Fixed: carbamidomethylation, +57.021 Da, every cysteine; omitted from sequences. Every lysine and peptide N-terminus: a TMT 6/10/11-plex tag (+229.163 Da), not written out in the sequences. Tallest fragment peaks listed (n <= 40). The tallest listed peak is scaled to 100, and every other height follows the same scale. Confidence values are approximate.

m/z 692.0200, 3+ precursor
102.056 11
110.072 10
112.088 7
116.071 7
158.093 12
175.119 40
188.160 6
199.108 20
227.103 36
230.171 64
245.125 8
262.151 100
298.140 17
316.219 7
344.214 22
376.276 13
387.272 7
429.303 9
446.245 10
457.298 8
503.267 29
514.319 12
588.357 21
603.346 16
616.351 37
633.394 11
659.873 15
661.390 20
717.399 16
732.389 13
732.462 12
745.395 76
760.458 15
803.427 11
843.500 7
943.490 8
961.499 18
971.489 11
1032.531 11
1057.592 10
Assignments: y1 (175.119); y3 (387.272); y5 (603.346); y6 (732.389); y7 (803.427); y9 (961.499); y10 (1032.531); b2 (446.245); b3 (503.267); b4 (616.351); b5 (745.395); b7 (971.489); y1-NH3 (158.093); y9-H2O (943.490); a4 (588.357); a5 (717.399); internal PEA (298.140); immonium E (102.056); immonium R-NH3 (112.088); whole tag (230.171)
Assignment: SEGLEPEAAGTAESEVLR
ID confidence: 90%
Mass error: -2.3 ppm
Intensity explained: 56%
Backbone bonds with an ion: 12 of 17
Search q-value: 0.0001
Protein: EH domain-binding protein 1-like protein 1 (Ehbp1l1, Q99MS7)
Protein's organism: Mus musculus
Precursor neutral mass: 2073.038 Da
Order not fixed by the main ion series: S1-E2, P6-E7, G10-T11, S14-E15, V16-L17

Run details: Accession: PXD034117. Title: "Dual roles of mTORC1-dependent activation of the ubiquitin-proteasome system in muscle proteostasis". This one is from Mus musculus. Experimental condition: material: skeletal muscle. Enzymatic digestion was performed using trypsin. The experiment used Q Exactive HF as its mass spectrometer.